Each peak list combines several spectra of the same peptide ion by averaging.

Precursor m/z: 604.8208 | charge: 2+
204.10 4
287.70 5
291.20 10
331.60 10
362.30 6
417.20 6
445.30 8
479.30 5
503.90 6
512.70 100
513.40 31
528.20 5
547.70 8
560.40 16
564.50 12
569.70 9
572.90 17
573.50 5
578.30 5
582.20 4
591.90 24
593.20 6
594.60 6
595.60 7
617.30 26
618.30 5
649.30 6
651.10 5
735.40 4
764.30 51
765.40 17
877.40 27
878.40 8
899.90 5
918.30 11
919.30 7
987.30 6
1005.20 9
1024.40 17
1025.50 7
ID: AIFLM[+15.9949]GPTASGK
Confidence in the match: 99%
Modifications: oxidation on M5; Molecular formula: C54H89N13O16S; Matched intensity: 65%; Backbone bonds with an ion: 9 of 11; Protein match: tRNA dimethylallyltransferase (miaA, P16384); Order not fixed by the main ion series: P7-T8, G11-K12
Peak annotations: 204.10 (y2); 291.20 (y3); 362.30 (y4); 417.20 (a4); 445.30 (b4); 512.70 (y10++); 560.40 (y6); 569.70 (y11++); 617.30 (y7); 618.30 (y7 isotope); 649.30 (b6); 764.30 (y8); 765.40 (y8 isotope); 877.40 (y9); 878.40 (y9 isotope); 918.30 (b9); 919.30 (b9 isotope); 1024.40 (y10); 1025.50 (y10 isotope)

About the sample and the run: Taxon: Escherichia coli. Method used for fragmentation: CID. Expect fragment mass errors of up to 0.5 m/z.